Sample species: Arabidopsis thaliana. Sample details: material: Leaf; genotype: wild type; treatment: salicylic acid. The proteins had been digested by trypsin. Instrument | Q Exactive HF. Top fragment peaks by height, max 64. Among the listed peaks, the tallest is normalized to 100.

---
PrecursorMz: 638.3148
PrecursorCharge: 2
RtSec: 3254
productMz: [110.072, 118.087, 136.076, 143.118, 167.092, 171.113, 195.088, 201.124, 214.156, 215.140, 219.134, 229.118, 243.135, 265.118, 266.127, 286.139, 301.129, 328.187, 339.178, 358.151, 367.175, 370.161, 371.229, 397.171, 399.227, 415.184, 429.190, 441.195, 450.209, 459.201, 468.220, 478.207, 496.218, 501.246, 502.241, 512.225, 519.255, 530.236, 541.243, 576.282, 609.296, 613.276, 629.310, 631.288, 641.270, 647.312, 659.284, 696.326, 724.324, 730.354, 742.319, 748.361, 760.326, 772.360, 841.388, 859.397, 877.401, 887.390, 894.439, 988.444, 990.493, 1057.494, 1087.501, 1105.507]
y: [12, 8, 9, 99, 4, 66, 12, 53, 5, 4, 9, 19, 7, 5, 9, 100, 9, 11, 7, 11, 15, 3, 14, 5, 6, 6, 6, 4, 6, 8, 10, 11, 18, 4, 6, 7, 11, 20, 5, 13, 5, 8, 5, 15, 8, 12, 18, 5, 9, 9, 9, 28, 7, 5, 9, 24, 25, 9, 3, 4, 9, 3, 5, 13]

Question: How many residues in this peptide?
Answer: It contains 12 residues.

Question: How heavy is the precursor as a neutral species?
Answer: The expression (m/z − 1.00728) × 2 evaluates to 1274.615 Da.

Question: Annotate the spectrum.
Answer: 118.087 is y1 | 219.134 is y2 | 519.255 is y4 | 576.282 is y5 | 647.312 is y6 | 748.361 is y7 | 877.401 is y8 | 990.493 is y9 | 1105.507 is y10 | 171.113 is b2 | 286.139 is b3 | 399.227 is b4 | 629.310 is b6 | 894.439 is b9 | 1057.494 is b10 | 201.124 is y2-H2O | 501.246 is y4-H2O | 730.354 is y7-H2O | 859.397 is y8-H2O | 1087.501 is y10-H2O | 143.118 is a2 | 371.229 is a4 | 167.092 is int GH-CO | 195.088 is int GH | 215.140 is int IE-CO | 229.118 is int LD | 243.135 is int IE | 265.118 is int YT | 266.127 is int AGH | 301.129 is int HY | 358.151 is int GHY | 367.175 is int TAGH | 429.190 is int AGHY | 459.201 is int GHYT | 110.072 is imm H | 136.076 is imm Y

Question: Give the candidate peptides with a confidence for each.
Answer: GLDIETAGHYTV (prob. 0.99)

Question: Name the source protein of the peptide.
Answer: ATPase 3, plasma membrane-type (AHA3, P20431), residues 938 to 949; it is shared, with other genes numbering 3.